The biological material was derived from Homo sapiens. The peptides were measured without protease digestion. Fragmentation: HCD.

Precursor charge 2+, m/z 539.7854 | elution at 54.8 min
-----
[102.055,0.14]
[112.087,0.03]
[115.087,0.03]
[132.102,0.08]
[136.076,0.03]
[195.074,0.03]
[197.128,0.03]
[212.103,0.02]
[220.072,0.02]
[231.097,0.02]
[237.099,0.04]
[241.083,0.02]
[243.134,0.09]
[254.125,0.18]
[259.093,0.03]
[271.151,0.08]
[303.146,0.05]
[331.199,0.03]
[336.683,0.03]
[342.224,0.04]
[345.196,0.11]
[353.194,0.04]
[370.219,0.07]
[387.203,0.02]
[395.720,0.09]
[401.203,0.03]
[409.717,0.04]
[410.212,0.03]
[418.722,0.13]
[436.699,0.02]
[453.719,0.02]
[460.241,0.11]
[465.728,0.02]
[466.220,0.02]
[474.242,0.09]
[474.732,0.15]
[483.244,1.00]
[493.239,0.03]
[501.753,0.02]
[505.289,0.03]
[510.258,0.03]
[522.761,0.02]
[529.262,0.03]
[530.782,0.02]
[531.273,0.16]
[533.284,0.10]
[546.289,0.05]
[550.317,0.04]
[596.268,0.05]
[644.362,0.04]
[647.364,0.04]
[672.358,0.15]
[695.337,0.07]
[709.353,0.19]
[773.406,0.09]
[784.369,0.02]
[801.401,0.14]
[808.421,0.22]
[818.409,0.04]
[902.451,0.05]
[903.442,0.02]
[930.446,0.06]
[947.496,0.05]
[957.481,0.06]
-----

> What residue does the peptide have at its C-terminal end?
Residue: leucine or isoleucine (L/I).

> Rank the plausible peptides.
NRVYREEL
Match confidence: 99%

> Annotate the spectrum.
102.06 -> immonium E, 112.09 -> immonium R-NH3, 132.10 -> y1, 136.08 -> immonium Y, 231.10 -> int(EE-CO), 241.08 -> int(EE-H2O), 243.13 -> y2-H2O, 254.13 -> b2-NH3, 259.09 -> int(EE), 271.15 -> b2, 336.68 -> b5-NH3(2+), 342.22 -> a3, 345.20 -> b5(2+), 353.19 -> b3-NH3, 370.22 -> b3, 401.20 -> b6-NH3(2+), 409.72 -> b6(2+), 465.73 -> b7-NH3(2+), 474.24 -> b7(2+), 505.29 -> a4, 529.26 -> y4-NH3, 530.78 -> parent-H2O(2+), 531.27 -> parent-NH3(2+), 533.28 -> b4, 546.29 -> y4, 672.36 -> b5-NH3, 709.35 -> y5, 801.40 -> b6-NH3, 808.42 -> y6, 930.45 -> b7-NH3, 947.50 -> y7-NH3

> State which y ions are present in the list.
y1, y4, y5 and y6.

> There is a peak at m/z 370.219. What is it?
m/z 370.219: b3, the first 3 residues (NRV), charge 1+.

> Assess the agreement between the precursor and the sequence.
That is an error of -0.4 ppm, since the calculated m/z is 539.7856.

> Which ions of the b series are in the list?
b2, b3, b4, b5, b6 and b7.